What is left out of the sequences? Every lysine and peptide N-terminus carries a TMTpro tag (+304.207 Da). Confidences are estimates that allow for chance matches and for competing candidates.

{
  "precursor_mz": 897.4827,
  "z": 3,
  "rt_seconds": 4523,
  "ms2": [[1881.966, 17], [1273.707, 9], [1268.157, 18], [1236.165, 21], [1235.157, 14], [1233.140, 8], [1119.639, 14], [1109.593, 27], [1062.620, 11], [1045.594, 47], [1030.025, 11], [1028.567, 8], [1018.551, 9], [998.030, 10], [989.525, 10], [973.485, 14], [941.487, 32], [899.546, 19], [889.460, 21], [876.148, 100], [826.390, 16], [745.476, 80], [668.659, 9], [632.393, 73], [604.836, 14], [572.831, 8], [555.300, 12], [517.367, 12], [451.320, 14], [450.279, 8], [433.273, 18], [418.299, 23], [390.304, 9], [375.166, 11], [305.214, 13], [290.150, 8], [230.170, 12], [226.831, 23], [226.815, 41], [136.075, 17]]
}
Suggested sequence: LVDLPGYGYAEVPEEM(ox)KR - 0.99
Modified residues: oxidation on M16; Formula: C109[13C]14H194N24[15N]4O36S; Monoisotopic mass: 2689.4282 Da; Precursor error: -0.7 ppm; Intensity explained: 68%; Bonds covered: 9 of 17; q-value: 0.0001; Order not shown by the fragments: P5-G6, Y9-E11, P13-R18
Peak labels: 136.08 (imm(Y)), 305.21 (intact tag), 375.17 (int PGYG), 390.30 (a1+), 418.30 (b1+), 517.37 (b2+), 555.30 (y6++), 604.84 (y7++), 632.39 (b3+), 745.48 (b4+), 876.15 (precursor-CH4SO+++), 899.55 (b6+), 941.49 (y14-CH4SO++), 973.49 (y14++), 998.03 (y15-CH4SO++), 1030.03 (y15++), 1045.59 (y6-CH4SO+), 1062.62 (b7+), 1109.59 (y6+), 1119.64 (b8+), 1273.71 (y8-CH4SO+), 1881.97 (y14-CH4SO+)

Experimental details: Peptides were produced with trypsin as the protease. The data come from Orbitrap Fusion Lumos.